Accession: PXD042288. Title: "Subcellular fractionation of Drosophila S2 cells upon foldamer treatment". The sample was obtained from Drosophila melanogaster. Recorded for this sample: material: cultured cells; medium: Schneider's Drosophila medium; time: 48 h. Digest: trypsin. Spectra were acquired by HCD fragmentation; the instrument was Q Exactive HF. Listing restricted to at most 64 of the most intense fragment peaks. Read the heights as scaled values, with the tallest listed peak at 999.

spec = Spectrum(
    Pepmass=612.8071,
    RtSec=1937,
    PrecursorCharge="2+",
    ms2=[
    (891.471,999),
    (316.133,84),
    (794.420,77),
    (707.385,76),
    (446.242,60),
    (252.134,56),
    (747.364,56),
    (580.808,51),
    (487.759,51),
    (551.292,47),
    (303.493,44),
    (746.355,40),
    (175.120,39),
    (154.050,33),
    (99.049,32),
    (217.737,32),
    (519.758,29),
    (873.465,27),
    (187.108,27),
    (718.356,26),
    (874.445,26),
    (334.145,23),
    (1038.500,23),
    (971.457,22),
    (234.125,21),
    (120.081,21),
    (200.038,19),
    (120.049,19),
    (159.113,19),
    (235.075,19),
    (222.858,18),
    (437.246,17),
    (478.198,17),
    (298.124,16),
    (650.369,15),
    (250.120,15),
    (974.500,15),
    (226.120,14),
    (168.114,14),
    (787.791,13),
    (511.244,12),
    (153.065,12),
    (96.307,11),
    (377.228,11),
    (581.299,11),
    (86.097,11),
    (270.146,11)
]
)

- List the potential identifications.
  VSM[Oxidation]PSGVNYVR (firm)

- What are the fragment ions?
  159.113 is a2+ | 175.120 is y1+ | 187.108 is b2+ | 235.075 is internal SM[Oxidation] | 270.146 is b3-CH4SO+ | 316.133 is b3-H2O+ | 334.145 is b3+ | 437.246 is y3+ | 446.242 is y8++ | 487.759 is y9-CH4SO++ | 511.244 is y9-NH3++ | 519.758 is y9++ | 551.292 is y4+ | 580.808 is prec-CH4SO++ | 650.369 is y5+ | 707.385 is y6+ | 794.420 is y7+ | 873.465 is y8-H2O+ | 874.445 is y8-NH3+ | 891.471 is y8+ | 1038.500 is y9+

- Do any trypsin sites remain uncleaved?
  None were missed.